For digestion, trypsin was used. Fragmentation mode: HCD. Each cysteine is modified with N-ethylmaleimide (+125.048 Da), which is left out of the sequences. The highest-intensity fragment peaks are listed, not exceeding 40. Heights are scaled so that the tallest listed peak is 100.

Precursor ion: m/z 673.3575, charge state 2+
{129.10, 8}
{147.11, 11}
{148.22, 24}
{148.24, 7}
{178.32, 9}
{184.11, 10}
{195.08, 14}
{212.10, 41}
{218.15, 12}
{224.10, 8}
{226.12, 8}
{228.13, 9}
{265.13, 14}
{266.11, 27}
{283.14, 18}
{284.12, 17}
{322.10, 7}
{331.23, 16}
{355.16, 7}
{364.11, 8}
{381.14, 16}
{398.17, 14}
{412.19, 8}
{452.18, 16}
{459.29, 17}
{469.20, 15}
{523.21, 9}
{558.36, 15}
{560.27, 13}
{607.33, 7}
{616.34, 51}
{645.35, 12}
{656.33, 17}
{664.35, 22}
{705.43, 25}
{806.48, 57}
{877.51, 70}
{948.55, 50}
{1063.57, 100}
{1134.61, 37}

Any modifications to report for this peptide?
No modifications to list.

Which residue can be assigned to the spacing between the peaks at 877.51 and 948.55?
That is a gap of 71.04, so it matches alanine (A) (residue mass 71.04).

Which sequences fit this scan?
NPADAATFVQLAK
P(correct): 0.99

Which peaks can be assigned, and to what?
* 129.10 = y1-18
* 147.11 = y1
* 184.11 = a2
* 195.08 = b2-17
* 212.10 = b2
* 218.15 = y2
* 228.13 = internal-VQ
* 265.13 = b3-18
* 266.11 = b3-17
* 283.14 = b3
* 284.12 = internal-PAD
* 331.23 = y3
* 355.16 = internal-PADA
* 381.14 = b4-17
* 398.17 = b4
* 452.18 = b5-17
* 459.29 = y4
* 469.20 = b5
* 523.21 = b6-17
* 558.36 = y5
* 607.33 = y12-18^2
* 616.34 = y12^2
* 664.35 = parent-18^2
* 705.43 = y6
* 806.48 = y7
* 877.51 = y8
* 948.55 = y9
* 1063.57 = y10
* 1134.61 = y11

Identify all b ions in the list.
b2, b3, b4 and b5.

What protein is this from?
Ubiquitin-activating enzyme E1 1 (Rt10032_c19g6147, A0A511KP31, Rhodotorula toruloides), residues 317 to 329 (other genes whose proteins hold it: 2).